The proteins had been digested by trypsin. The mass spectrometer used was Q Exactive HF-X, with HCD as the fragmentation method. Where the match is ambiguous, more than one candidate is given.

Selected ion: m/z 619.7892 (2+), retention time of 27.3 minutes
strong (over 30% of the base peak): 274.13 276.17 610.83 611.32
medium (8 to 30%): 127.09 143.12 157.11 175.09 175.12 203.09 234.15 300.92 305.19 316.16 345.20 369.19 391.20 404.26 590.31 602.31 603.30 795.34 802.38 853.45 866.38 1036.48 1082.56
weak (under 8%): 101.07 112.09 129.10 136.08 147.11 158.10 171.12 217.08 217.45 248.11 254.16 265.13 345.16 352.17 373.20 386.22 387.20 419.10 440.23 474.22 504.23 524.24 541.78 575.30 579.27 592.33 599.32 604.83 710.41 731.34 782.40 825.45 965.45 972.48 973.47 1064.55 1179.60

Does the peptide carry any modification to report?
Yes, the peptide has oxidation on M10.

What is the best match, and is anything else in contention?
AMAVASEQEM[+15.9949]R
Match probability: 0.99

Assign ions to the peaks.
{"immonium Q": 101.07, "immonium R-NH3": 112.09, "y1-H2O": 157.11, "y1-NH3": 158.10, "a2": 175.09, "y1": 175.12, "b2": 203.09, "b3": 274.13, "a4": 345.20, "b4": 373.20, "VASE internal": 387.20, "y8-H2O^2+": 474.22, "y4": 579.27, "y6-CH4SO": 731.34, "y6": 795.34, "y7-CH4SO": 802.38, "y7": 866.38, "y8": 965.45, "y9-CH4SO": 972.48, "y9": 1036.48}

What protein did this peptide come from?
Flotillin-like protein FloA (yqfA, A0A1D2LVS8, Brochothrix thermosphacta), residues 259 to 269.

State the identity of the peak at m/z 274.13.
The signal at m/z 274.13 is annotated b3: the first 3 residues (AMA), charge 1+.

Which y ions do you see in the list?
y1, y4, y6, y7, y8 and y9.